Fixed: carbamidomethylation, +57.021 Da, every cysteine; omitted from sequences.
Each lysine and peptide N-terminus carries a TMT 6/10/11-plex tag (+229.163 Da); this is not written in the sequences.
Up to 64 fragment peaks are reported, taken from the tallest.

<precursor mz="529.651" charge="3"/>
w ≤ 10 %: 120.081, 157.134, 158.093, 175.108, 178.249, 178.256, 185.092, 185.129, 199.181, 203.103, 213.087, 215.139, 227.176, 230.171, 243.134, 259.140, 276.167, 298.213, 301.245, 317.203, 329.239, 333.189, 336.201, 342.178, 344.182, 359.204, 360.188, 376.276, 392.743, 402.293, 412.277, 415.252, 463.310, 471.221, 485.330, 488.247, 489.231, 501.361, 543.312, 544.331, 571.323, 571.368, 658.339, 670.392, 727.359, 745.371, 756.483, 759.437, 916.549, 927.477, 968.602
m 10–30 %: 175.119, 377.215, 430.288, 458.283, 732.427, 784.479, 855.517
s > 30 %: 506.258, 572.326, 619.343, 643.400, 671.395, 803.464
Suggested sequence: VENVIALIETTR
Assignment confidence: 0.99
Also possible: n/a
Calculated mass: 1585.9242 Da | Share of listed intensity explained: 89% | Bond coverage: 11 of 11 | Source protein: Uroporphyrinogen decarboxylase (URO-D) domain-containing protein (Dhaf_2932, B8FYN2) | Protein positions: 380-391 | Organism: Desulfitobacterium hafniense | Observed mass: 1585.931 Da
Peaks accounted for: 572.326 b3; 671.395 b4; 803.464 y7; 619.343 y5; 643.400 a4; 506.258 y4; 458.283 b2; 732.427 y6; 855.517 b6; 430.288 a2; 377.215 y3; 784.479 b5; 175.119 y1; 329.239 b1; 230.171 intact tag; 544.331 a3; 916.549 y8; 185.129 int IA; 199.181 int LI-CO; 259.140 y2-NH3; 157.134 int IA-CO; 488.247 y4-H2O; 360.188 y3-NH3; 158.093 y1-NH3; 243.134 int IE; 298.213 int IAL; 276.167 y2; 301.245 a1; 968.602 b7; 203.103 int TT; 489.231 y4-NH3; 215.139 int IE-CO; 227.176 int LI; 344.182 int IET; 185.092 int TT-H2O; 756.483 a5; 175.108 int TT-CO; 359.204 y3-H2O

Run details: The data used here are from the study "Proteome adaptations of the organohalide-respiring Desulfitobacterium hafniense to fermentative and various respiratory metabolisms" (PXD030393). Sample: Desulfitobacterium hafniense DCB-2. Sample conditions: strain: DCB-2; material: cells; extract: OFF-Gel peptide fraction; fraction: 02. Protease used: trypsin. Fragmentation: HCD; instrument: Orbitrap Fusion Lumos.